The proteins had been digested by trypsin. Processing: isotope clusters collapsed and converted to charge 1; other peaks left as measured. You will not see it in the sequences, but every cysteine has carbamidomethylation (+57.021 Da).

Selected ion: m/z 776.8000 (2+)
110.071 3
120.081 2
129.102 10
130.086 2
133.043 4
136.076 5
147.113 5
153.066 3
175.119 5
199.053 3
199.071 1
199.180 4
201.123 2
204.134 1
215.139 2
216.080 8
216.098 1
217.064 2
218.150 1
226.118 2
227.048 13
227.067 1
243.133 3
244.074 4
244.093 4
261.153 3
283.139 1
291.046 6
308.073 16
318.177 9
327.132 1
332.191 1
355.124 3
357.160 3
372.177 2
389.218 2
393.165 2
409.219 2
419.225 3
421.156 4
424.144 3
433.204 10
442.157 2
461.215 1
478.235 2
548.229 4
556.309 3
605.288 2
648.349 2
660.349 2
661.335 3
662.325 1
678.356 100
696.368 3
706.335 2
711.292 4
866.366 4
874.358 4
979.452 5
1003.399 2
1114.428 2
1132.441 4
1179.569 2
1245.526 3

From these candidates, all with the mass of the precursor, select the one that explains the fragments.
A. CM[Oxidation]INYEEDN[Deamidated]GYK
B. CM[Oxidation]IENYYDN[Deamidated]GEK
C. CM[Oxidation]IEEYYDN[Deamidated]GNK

CM[Oxidation]IEEYYDN[Deamidated]GNK, labeled C. How many b and y ions match? 5 for A, 6 for B and 12 for C.

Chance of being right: 0.99
Assignments:
147.113 y1
261.153 y2
318.177 y3
433.204 y4
548.229 y5
711.292 y6
874.358 y7
1003.399 y8
1132.441 y9
1245.526 y10
308.073 b2
421.156 b3
129.102 y1-H2O
130.086 y1-NH3
1114.428 y9-H2O
244.074 b2-CH4SO
357.160 b3-CH4SO
133.043 a1
393.165 a3
372.177 IEE internal
442.157 YYD internal
136.076 immonium Y